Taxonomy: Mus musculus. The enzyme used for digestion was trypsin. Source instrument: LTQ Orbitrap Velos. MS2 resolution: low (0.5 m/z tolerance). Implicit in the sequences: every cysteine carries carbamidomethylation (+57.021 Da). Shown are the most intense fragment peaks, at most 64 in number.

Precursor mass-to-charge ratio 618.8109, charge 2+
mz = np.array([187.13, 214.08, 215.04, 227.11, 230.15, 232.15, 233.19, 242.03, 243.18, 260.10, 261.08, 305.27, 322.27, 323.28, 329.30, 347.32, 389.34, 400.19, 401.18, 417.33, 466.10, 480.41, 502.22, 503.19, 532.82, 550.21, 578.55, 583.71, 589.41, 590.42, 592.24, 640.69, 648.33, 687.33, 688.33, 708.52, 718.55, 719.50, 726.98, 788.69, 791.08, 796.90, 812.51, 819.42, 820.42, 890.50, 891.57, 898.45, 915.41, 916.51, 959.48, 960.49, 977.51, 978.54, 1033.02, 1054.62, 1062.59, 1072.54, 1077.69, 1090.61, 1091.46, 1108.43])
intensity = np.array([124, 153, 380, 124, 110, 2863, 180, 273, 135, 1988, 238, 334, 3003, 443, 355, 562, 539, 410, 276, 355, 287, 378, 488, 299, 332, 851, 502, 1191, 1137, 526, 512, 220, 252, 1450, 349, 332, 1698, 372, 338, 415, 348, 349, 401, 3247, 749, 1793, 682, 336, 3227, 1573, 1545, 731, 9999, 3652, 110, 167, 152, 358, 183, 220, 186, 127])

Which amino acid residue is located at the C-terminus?
It is lysine (K).

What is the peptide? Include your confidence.
1) CVSATESIEIK	0.99

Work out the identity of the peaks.
y9 at 977.51, y9 iso1 at 978.54, y7 at 819.42, a2 at 232.15, b2 or y2 at 260.10, y8 at 890.50, y6 at 718.55, b9-H2O or y9-H2O at 959.48, y5 at 589.41, y8 iso1 at 891.57, b3 at 347.32, y3 at 389.34, y5 iso1 at 590.42, b4-H2O at 400.19, y6 iso1 at 719.50, b10-H2O at 1072.54, b3-H2O at 329.30, b2-H2O at 242.03, b6 at 648.33, b10 at 1090.61, b10 iso1 at 1091.46

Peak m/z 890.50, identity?
m/z 890.50 corresponds to y8, i.e. the last 8 residues (ATESIEIK), charge 1+.

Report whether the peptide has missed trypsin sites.
Missed sites: 0.

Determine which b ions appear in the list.
b3, b6 and b10.

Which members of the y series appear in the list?
y3, y5, y6, y7, y8 and y9.